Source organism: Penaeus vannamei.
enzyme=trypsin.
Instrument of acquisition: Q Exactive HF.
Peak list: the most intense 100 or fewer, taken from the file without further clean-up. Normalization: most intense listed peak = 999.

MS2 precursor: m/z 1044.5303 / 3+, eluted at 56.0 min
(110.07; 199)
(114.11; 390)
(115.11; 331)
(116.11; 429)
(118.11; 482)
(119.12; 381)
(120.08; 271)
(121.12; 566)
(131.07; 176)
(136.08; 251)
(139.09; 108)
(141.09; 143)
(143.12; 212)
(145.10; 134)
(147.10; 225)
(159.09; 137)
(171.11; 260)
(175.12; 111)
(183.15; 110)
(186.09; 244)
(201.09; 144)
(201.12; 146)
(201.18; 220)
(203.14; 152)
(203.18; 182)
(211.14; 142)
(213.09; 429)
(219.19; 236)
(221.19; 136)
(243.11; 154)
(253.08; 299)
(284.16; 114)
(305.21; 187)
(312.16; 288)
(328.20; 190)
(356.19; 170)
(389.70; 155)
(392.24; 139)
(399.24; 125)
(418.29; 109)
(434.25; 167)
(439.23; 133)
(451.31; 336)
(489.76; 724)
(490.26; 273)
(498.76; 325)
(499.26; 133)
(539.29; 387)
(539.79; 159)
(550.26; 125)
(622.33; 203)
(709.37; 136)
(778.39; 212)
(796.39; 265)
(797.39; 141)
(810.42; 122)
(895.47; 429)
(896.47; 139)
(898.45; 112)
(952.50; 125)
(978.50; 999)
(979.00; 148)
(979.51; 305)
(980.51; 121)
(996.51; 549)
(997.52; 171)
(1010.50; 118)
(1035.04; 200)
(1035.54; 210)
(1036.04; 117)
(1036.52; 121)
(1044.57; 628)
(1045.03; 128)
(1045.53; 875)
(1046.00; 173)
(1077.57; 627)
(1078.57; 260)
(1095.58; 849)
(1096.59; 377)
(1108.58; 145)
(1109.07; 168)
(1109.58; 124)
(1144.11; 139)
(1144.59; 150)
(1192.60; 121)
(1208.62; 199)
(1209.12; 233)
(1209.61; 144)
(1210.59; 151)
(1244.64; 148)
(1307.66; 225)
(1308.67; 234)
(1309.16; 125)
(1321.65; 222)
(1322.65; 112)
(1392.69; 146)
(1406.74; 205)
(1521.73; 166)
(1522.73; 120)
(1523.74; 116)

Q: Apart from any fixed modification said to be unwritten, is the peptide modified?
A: Yes, it is modified: an iTRAQ 8-plex tag on the N-terminus.

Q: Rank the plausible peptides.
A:
  (itraq8)-STESSVTVPDVPSIHDLFAEAEAGGAGLA | 0.99

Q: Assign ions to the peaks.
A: 110.07: H immonium, 114.11: reporter ion, 115.11: reporter ion, 116.11: reporter ion, 118.11: reporter ion, 119.12: reporter ion, 121.12: reporter ion, 186.09: internal AGG, 203.14: y2, 243.11: internal GGAG, 284.16: internal VPS, 312.16: internal VPD, 392.24: b1, 550.26: internal PSIHD, 622.33: b3, 709.37: b4, 778.39: b5-H2O, 796.39: b5, 797.39: b5 iso1, 895.47: b6, 896.47: b6 iso1, 978.50: b16++, 979.00: b16++ iso1, 979.51: b16++ iso2, 996.51: b7, 997.52: b7 iso1, 1035.04: b17++, 1035.54: b17++ iso1, 1036.04: b17++ iso2, 1077.57: b8-H2O, 1078.57: b8-H2O iso1, 1095.58: b8, 1096.59: b8 iso1, 1108.58: b18++, 1208.62: b20++, 1209.12: b20++ iso1, 1209.61: b20++ iso2, 1307.66: b10, 1308.67: b22++, 1406.74: b11

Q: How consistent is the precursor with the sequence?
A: Compared with the calculated m/z (1044.5277), the error amounts to +2.5 ppm.

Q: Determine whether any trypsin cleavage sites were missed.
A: No.

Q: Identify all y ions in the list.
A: y2.